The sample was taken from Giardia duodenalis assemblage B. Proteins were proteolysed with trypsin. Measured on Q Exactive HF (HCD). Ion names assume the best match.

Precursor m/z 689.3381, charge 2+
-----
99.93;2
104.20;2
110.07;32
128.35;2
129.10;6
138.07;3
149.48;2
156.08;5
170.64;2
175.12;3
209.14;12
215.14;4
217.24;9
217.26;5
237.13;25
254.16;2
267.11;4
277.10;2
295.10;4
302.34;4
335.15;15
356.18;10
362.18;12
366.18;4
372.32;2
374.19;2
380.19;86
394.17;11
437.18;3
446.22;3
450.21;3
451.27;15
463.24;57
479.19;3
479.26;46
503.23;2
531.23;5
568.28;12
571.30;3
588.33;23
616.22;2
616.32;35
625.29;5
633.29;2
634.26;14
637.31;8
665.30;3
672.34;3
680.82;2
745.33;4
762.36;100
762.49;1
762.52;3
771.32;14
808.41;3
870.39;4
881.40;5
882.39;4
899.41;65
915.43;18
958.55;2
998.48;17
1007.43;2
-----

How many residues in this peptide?
A total of 11 residues.

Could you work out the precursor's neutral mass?
1376.662 Da; that is (m/z − 1.00728) times 2.

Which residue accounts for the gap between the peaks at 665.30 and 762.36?
Delta = 97.06; match: proline (P) (residue mass 97.05).

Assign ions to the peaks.
463.24  y3
665.30  y5
762.36  y6
899.41  y7
450.21  y7(2+)
998.48  y8
568.28  y9(2+)
380.19  b3
479.26  b4
616.32  b5
915.43  b8
129.10  y1-18
446.22  y3-17
745.33  y6-17
881.40  y7-18
882.39  y7-17
362.18  b3-18
215.14  a2
451.27  a4
588.33  a5
680.82  parent-17(2+)
209.14  int(HV-28)
237.13  int(HV)
267.11  int(EH)
366.18  int(EHV)
374.19  int(HVH)
437.18  int(HPSD)
110.07  imm. H

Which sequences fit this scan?
LEHVHPSDC[Carbamidomethyl]RK (secure, 99%)

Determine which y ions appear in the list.
y3, y5, y6, y7, y8 and y9.

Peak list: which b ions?
b3, b4, b5 and b8.

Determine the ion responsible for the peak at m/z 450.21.
At m/z 450.21 the ion is y7(2+), which denotes the last 7 residues (HPSDCRK), charge 2+.